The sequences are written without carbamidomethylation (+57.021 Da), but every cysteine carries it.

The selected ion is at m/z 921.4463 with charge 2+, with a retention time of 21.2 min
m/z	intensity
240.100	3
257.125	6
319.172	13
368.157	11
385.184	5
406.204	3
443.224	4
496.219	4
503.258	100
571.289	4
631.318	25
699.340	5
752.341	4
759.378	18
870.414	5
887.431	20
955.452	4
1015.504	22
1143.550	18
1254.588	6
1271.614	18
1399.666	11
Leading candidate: VSQQQQQQQQQPSGSR - firm
Calculated mass: 1840.8776 Da; Matched intensity: 93%; Bond coverage: 10 of 15; Protein match: Partner of Y14 and mago (Pym, P82804); Organism: Drosophila melanogaster; Precursor neutral mass: 1840.878 Da
Labelled peaks:
m/z 319.172: y3
m/z 406.204: y4
m/z 503.258: y5
m/z 631.318: y6
m/z 759.378: y7
m/z 887.431: y8
m/z 1015.504: y9
m/z 1143.550: y10
m/z 1271.614: y11
m/z 1399.666: y12
m/z 443.224: b4
m/z 571.289: b5
m/z 699.340: b6
m/z 955.452: b8
m/z 870.414: y8-NH3
m/z 1254.588: y11-NH3
m/z 257.125: int(QQ)
m/z 385.184: int(QQQ)

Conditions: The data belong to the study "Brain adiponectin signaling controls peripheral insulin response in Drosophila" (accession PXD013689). Species: Drosophila melanogaster. Recorded for this sample: material: whole larvae lysate; extract: anti-Myc immunoprecipitation. The sample was digested using trypsin. Source instrument: Q Exactive.